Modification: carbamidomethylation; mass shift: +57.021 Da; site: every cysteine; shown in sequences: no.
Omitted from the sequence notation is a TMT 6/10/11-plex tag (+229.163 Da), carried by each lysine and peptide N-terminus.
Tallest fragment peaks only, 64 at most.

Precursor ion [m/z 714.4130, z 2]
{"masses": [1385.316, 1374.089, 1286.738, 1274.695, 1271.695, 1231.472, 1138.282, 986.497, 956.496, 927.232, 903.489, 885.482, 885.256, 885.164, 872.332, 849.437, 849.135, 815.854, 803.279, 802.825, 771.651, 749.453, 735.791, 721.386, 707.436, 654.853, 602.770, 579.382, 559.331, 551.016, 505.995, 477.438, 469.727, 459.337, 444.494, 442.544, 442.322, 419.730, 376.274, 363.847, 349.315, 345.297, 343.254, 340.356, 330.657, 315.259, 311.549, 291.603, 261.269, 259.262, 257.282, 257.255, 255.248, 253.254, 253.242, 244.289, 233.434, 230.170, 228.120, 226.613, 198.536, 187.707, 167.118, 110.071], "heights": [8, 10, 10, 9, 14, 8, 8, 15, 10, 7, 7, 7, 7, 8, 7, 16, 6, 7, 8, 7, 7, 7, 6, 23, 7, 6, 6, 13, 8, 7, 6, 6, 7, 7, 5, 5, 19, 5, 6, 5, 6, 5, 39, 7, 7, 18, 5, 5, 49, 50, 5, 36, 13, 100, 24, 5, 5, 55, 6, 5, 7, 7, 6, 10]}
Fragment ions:
y1 +K	376.27
y4 +GQC	721.39
y5 +Q	849.44
y6 +H	986.50
b1 +L	343.25
b2 +V	442.32
b3 +H	579.38
b4 +Q	707.44
a1	315.26
Imm-H	110.07
intact tag	230.17
Shortlist:
#1 LVHQGQCK	confident
Elemental formula: C56[13C]8H108N16[15N]2O16S; Calculated monoisotopic mass: 1426.8120 Da; Precursor error: -0.4 ppm; Explained intensity: 27%; Species: Mytilus galloprovincialis; Observed mass: 1426.811 Da; Order taken from the database: G5-C7

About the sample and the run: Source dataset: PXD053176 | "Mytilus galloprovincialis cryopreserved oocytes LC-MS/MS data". Species: Mytilus galloprovincialis. Experimental condition: material: oocytes; multiplexed conditions: seawater control, DMSO 1.5 M, ethylene glycol 1.5 M, each cryoprotectant with flash freezing or monitored slow freezing; fraction: 6. The protease used was trypsin. Instrument = LTQ Orbitrap Elite.